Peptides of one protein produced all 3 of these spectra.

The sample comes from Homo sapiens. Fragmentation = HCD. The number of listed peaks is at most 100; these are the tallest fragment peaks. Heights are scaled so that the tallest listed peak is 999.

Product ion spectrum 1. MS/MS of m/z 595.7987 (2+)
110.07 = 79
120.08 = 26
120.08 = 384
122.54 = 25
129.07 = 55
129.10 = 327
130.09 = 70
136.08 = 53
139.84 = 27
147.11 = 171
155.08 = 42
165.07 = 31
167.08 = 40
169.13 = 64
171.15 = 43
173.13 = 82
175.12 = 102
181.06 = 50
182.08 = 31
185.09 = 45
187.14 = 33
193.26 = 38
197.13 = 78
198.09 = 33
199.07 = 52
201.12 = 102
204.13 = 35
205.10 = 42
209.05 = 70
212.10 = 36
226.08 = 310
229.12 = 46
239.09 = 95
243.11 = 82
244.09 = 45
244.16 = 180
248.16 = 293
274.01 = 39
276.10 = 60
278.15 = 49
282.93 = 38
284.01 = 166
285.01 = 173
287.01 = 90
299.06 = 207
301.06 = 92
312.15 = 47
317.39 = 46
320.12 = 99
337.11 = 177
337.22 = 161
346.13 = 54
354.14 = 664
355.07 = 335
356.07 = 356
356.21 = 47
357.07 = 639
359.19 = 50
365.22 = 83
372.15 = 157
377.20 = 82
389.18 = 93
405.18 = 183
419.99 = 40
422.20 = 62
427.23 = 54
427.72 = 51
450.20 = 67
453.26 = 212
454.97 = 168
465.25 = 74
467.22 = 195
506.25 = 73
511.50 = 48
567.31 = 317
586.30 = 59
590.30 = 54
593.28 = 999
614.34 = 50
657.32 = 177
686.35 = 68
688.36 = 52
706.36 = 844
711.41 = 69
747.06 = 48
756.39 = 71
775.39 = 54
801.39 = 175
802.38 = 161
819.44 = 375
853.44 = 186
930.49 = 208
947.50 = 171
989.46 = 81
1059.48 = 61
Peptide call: ENQLLSEETK, probability 0.99
Explained peaks: 129.10 [y(1)-H2O], 130.09 [y(1)-NH3], 147.11 [y(1)], 226.08 [b(2)-H2O], 244.09 [b(2)], 248.16 [y(2)], 346.13 [int SEE], 354.14 [b(3)-H2O], 359.19 [y(3)-H2O], 372.15 [b(3)], 377.20 [y(3)], 465.25 [y(8)-H2O^2+], 467.22 [b(4)-H2O], 506.25 [y(4)], 593.28 [y(5)], 688.36 [y(6)-H2O], 706.36 [y(6)], 819.44 [y(7)], 947.50 [y(8)]

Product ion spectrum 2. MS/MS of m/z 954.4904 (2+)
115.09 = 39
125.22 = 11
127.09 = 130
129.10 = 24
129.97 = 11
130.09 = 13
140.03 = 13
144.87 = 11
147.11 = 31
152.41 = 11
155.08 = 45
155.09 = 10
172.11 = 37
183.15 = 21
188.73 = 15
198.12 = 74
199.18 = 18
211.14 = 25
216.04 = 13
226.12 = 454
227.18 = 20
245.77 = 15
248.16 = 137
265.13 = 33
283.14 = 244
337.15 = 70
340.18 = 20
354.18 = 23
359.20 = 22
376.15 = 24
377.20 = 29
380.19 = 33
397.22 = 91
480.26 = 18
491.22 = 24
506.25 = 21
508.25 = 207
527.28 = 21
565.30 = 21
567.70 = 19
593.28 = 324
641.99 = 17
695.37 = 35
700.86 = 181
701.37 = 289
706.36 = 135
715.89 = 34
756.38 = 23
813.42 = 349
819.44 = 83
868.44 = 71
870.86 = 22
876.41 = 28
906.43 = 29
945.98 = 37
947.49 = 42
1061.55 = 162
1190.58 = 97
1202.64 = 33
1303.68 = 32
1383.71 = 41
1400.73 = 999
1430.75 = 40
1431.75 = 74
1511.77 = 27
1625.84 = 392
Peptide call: GPQPQPLENQLLSEETK, probability 0.99
Explained peaks: 127.09 [a(2)], 129.10 [y(1)-H2O], 130.09 [y(1)-NH3], 147.11 [y(1)], 155.08 [b(2)], 183.15 [int PL-CO], 198.12 [int PQ-CO], 199.18 [int LL-CO], 211.14 [int PL], 226.12 [int PQ], 227.18 [int LL], 248.16 [y(2)], 265.13 [b(3)-H2O], 283.14 [b(3)], 340.18 [int PLE], 354.18 [int QPQ], 359.20 [y(3)-H2O], 377.20 [y(3)], 380.19 [b(4)], 480.26 [a(5)], 491.22 [b(5)-NH3], 506.25 [y(4)], 508.25 [b(5)], 565.30 [int PQPLE], 593.28 [y(5)], 695.37 [int PLENQL], 700.86 [y(12)^2+], 701.37 [b(7)-NH3], 706.36 [y(6)], 756.38 [y(13)-NH3^2+], 813.42 [y(14)^2+], 819.44 [y(7)], 868.44 [y(15)-H2O^2+], 945.98 [prec-NH3^2+], 947.49 [y(8)], 1061.55 [y(9)], 1190.58 [y(10)], 1202.64 [b(11)], 1303.68 [y(11)], 1383.71 [y(12)-NH3], 1400.73 [y(12)], 1511.77 [y(13)-NH3], 1625.84 [y(14)]

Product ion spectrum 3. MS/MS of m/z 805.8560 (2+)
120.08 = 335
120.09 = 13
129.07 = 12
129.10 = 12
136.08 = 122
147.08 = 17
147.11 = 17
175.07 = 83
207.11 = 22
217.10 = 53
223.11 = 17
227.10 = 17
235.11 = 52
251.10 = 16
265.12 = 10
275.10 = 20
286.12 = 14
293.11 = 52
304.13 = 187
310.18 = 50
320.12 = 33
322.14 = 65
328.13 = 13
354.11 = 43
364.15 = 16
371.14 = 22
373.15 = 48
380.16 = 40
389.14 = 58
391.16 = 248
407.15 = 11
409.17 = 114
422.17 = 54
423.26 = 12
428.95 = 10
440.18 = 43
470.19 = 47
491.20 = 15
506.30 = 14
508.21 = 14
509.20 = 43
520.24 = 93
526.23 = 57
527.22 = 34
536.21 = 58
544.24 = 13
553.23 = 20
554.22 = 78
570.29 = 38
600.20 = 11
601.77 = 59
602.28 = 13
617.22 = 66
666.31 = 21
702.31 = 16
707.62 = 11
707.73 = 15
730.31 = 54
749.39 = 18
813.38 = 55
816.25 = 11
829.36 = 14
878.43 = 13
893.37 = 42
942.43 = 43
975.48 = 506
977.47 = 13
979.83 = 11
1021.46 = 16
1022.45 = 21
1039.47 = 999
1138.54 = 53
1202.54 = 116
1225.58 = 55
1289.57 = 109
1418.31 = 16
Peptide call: SSFSYPENEM[Oxidation]IYK, probability 0.99
Explained peaks: 120.08 [Imm-F], 129.10 [y(1)-H2O], 136.08 [Imm-Y], 147.08 [a(2)], 147.11 [y(1)], 175.07 [b(2)], 207.11 [int SF-CO], 217.10 [int SF-H2O], 223.11 [int SY-CO], 227.10 [int PE], 235.11 [int SF], 251.10 [int SY], 304.13 [b(3)-H2O], 310.18 [y(2)], 322.14 [b(3)], 391.16 [b(4)-H2O], 409.17 [b(4)], 423.26 [y(3)], 470.19 [int PENE], 506.30 [y(4)-CH4SO], 520.24 [y(8)^2+], 554.22 [b(5)-H2O], 570.29 [y(4)], 601.77 [y(9)^2+], 617.22 [int PENEM[Oxidation]], 730.31 [int PENEM[Oxidation]I], 813.38 [y(6)], 878.43 [y(7)-CH4SO], 942.43 [y(7)], 975.48 [y(8)-CH4SO], 1021.46 [y(8)-H2O], 1022.45 [y(8)-NH3], 1039.47 [y(8)], 1138.54 [y(9)-CH4SO], 1202.54 [y(9)], 1225.58 [y(10)-CH4SO], 1289.57 [y(10)]

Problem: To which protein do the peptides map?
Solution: Gamma-aminobutyric acid receptor subunit epsilon (GABRE, P78334).

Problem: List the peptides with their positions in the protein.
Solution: GPQPQPLENQLLSEETK (39-55), ENQLLSEETK (46-55), SSFSYPENEMIYK (214-226).

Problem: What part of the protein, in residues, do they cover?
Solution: Out of 506 residues, 30; that is 6%.